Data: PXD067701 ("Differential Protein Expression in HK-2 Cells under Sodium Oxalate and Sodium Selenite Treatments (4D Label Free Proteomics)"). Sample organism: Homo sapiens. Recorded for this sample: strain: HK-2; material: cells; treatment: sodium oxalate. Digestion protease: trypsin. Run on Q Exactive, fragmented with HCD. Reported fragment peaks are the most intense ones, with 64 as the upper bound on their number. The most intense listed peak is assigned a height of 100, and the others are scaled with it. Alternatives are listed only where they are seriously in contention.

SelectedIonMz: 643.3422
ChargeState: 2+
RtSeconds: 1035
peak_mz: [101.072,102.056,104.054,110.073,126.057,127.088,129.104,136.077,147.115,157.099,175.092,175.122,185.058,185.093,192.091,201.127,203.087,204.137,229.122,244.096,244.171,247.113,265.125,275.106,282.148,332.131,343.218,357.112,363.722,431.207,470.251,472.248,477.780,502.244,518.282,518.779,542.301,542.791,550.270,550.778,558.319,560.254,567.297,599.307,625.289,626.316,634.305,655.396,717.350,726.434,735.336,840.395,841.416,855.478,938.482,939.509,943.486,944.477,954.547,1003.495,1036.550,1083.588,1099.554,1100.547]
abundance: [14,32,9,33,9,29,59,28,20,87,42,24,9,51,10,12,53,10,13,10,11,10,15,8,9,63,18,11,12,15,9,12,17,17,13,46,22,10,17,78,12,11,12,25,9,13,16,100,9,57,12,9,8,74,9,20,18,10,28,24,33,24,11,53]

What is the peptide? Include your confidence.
{"AMEVEAPSKPAR": 0.99}

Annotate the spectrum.
102.056 -> imm E; 104.054 -> imm M; 175.092 -> a_2; 175.122 -> y_1; 203.087 -> b_2; 332.131 -> b_3; 363.722 -> y_7^2; 431.207 -> b_4; 477.780 -> y_9^2; 542.301 -> y_10^2; 599.307 -> y_11-17^2; 655.396 -> y_6; 726.434 -> y_7; 855.478 -> y_8; 954.547 -> y_9; 1083.588 -> y_10

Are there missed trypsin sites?
No missed cleavages.

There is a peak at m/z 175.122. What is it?
The peak at m/z 175.122 is the ion y_1, which here means the last residue (R), charge 1+.

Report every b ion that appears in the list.
b2, b3 and b4.

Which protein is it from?
Uncharacterized protein C11orf98 (C11orf98, E9PRG8), residues 85 to 96.